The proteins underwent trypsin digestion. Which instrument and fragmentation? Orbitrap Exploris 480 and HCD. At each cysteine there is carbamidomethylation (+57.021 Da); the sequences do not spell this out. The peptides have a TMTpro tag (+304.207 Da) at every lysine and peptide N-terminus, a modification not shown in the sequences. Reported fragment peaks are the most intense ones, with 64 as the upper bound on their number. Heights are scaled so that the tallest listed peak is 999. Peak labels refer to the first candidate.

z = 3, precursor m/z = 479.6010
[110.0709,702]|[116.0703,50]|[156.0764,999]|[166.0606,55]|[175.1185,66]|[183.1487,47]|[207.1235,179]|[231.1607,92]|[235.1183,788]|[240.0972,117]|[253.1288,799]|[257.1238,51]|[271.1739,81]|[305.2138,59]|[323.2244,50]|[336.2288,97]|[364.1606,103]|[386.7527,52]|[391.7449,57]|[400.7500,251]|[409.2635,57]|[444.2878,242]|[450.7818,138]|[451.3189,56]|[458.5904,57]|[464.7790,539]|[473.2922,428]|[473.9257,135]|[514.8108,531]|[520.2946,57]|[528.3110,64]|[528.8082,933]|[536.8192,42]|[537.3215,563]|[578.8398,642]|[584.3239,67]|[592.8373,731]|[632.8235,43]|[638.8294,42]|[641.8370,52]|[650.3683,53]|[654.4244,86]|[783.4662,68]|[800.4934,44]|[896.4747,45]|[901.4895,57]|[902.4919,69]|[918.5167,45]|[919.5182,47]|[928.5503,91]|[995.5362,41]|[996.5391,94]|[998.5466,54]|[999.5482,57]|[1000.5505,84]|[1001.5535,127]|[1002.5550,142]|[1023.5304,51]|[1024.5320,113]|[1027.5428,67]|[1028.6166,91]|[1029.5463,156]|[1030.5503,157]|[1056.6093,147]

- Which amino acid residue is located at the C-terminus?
  Histidine (H).

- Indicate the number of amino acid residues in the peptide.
  Length: 9 residues.

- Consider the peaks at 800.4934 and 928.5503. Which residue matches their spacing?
  Measured gap 128.0569 versus residue mass 128.0586: a match to glutamine (Q).

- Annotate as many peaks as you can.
  y1 at 156.0764, y2 at 253.1288, b1(2+) at 231.1607, b3(2+) at 336.2288, b4 at 800.4934, b4(2+) at 400.7500, b5 at 928.5503, b5(2+) at 464.7790, b6 at 1056.6093, b6(2+) at 528.8082, b7(2+) at 592.8373, y2-H2O at 235.1183, y3-NH3 at 364.1606, b2-NH3(2+) at 271.1739, b3-NH3 at 654.4244, b4-NH3 at 783.4662, b4-H2O(2+) at 391.7449, b6-NH3(2+) at 520.2946, b7-NH3(2+) at 584.3239, a6 at 1028.6166, precursor-NH3(3+) at 473.9257, int QQ at 257.1238, immonium H at 110.0709, whole tag at 305.2138

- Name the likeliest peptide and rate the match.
  RPLEQQQPH [confident, 99%]